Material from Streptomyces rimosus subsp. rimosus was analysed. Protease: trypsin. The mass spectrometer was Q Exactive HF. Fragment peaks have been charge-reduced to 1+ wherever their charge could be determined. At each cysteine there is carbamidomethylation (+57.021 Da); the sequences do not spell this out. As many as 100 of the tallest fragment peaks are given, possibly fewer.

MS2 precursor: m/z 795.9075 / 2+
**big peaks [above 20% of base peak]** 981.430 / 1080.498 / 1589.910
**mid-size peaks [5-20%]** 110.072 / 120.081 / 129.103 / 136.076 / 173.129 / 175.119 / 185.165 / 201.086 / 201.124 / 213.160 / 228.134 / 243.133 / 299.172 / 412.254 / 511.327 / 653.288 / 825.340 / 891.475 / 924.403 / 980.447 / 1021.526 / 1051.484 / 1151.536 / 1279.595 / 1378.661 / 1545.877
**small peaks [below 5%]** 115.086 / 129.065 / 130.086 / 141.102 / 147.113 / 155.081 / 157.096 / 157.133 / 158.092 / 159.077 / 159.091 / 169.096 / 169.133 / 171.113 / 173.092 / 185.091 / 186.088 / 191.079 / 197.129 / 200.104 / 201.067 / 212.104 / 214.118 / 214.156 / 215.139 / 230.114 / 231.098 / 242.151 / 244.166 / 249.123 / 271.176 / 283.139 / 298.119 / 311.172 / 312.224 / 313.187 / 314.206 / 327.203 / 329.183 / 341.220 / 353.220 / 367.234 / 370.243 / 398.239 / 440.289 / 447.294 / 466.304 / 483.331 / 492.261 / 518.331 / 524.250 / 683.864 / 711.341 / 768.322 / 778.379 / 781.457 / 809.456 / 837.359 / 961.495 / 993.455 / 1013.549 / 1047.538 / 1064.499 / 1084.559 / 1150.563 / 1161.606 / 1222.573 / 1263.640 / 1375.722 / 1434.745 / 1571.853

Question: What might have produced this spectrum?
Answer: {"LVVGAAVGVGDEAYDR": "99%"}

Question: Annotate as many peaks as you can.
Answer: y1 175.119, y4 524.250, y5 653.288, y6 768.322, y7 825.340, y8 924.403, y9 981.430, y10 1080.498, y11 1151.536, y12 1222.573, y13 1279.595, y14 1378.661, b2 213.160, b5 440.289, b6 511.327, y1-17 158.092, a2 185.165, a6 483.331, int(GAA) 200.104, int(GVG) 214.118, int(VGA) 228.134, int(AAV) 242.151, int(VGAA) 299.172, int(VGVG) 313.187, int(VVGA) 327.203, imm Y 136.076

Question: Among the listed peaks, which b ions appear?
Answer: b2, b5 and b6.

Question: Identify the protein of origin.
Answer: Inosine-5'-monophosphate dehydrogenase (guaB2, A0ABY3Z4R1), residues 225 to 240.

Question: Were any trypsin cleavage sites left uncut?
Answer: Zero.